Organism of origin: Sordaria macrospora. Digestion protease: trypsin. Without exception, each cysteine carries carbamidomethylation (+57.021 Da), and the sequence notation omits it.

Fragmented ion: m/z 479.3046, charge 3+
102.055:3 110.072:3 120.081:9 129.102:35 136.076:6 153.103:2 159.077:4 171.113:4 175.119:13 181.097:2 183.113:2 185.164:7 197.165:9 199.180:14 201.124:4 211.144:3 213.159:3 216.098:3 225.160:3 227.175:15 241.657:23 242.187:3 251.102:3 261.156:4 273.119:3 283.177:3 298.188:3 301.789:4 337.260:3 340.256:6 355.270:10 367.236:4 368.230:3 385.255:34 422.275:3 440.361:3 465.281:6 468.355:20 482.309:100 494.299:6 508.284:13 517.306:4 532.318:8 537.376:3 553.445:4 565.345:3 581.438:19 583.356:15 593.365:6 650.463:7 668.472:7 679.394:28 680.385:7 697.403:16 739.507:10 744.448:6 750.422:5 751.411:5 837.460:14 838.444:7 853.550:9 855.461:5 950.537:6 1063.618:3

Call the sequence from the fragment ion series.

The precursor appears at m/z 479.3046 with charge 3+; its neutral mass is 1434.892 Da.

Take water plus a proton (19.018) as the start and read the y series from the C-terminus:
y1 175.119: +156.101 = R
y3 385.255: +210.136 = a gap (could be L/I + P, in either order)
y4 482.309: +97.054 = P
y5 583.356: +101.047 = T
y6 697.403: +114.047 = N
y8 855.461: +158.058 = a gap (could be A + S, or G + T, in either order)
How far from the last y ion to MH+? 580.44 = a gap, left open

b ladder from the N-terminus, baseline proton = 1.007:
b2 242.187: +241.180 = a gap (could be K + L/I, in either order)
b3 355.270: +113.083 = L/I
b4 468.355: +113.085 = L/I
b5 581.438: +113.083 = L/I
b6 668.472: +87.034 = S
b7 739.507: +71.035 = A
b8 853.550: +114.043 = N

That gives [241.180 Da]LLLSANTP[210.136 Da]R; these steps do not settle the rest. Any L could be I.

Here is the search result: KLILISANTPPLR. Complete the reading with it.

241.180: KL, 241.179 by calculation
210.136: PL, 210.137 by calculation
Its calculated mass is 1434.892 Da, and the precursor gives 1434.892.

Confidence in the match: secure
Ion assignments: 175.12 (y1), 385.26 (y3), 482.31 (y4), 241.66 (y4^2), 583.36 (y5), 697.40 (y6), 855.46 (y8), 242.19 (b2), 355.27 (b3), 468.36 (b4), 581.44 (b5), 668.47 (b6), 739.51 (b7), 853.55 (b8), 368.23 (y3-17), 465.28 (y4-17), 565.35 (y5-18), 283.18 (y5-18^2), 679.39 (y6-18), 750.42 (y7-18), 751.41 (y7-17), 837.46 (y8-18), 838.44 (y8-17), 950.54 (y9-18), 1063.62 (y10-18), 532.32 (y10-18^2), 225.16 (b2-17), 337.26 (b3-18), 650.46 (b6-18), 440.36 (a4), 553.45 (a5), 159.08 (int. SA), 183.11 (int. IS-18), 199.18 (int. LI-28), 201.12 (int. IS), 211.14 (int. PL), 216.10 (int. NT), 227.18 (int. LI), 273.12 (int. SAN)